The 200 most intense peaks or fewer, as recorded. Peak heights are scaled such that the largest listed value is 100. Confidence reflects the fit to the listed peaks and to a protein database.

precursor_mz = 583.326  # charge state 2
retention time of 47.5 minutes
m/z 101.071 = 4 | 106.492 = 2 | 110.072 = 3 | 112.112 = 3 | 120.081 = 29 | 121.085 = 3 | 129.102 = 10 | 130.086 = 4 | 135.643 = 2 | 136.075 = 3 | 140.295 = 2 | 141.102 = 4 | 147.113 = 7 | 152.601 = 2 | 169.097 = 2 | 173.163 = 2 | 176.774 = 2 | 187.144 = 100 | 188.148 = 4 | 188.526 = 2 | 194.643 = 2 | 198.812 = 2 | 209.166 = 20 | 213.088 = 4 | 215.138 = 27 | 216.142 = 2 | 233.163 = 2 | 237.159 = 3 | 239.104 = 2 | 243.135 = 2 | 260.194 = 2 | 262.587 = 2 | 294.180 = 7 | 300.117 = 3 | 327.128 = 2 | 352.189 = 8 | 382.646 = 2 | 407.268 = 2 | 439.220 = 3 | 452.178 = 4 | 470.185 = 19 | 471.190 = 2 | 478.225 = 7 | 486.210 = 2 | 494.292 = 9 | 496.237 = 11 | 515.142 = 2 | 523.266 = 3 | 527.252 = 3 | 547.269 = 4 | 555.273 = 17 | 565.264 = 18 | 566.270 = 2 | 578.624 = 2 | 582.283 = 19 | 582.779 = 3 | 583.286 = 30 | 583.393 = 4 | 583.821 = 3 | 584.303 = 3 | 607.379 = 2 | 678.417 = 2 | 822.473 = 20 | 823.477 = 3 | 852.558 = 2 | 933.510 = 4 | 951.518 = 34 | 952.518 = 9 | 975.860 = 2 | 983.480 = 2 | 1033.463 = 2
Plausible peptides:
- TLEGSALSIFK (0.99)
Mods: none
Share of listed intensity explained: 52%
Bond coverage: 8 of 10
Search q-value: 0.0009
Organism: Bacillus subtilis
Observed mass: 1164.637 Da
Stretches of unproven order: T1-L2, G4-S5
Interpreted peaks: 147.113 is y(1), 294.180 is y(2), 407.268 is y(3), 494.292 is y(4), 607.379 is y(5), 678.417 is y(6), 822.473 is y(8), 951.518 is y(9), 215.138 is b(2), 129.102 is y(1)-18, 130.086 is y(1)-17, 933.510 is y(9)-18, 187.144 is a(2), 243.135 is internal LE, 120.081 is Imm-F, 121.085 is Imm-F 13C, 188.148 is a(2) 13C, 216.142 is b(2) 13C, 823.477 is y(8) 13C, 952.518 is y(9) 13C

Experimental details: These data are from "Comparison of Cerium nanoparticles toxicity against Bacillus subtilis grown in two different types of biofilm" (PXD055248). organism=Bacillus subtilis. Recorded for this sample: strain: NCIB3610. The digestion used trypsin. Data acquired on Q Exactive.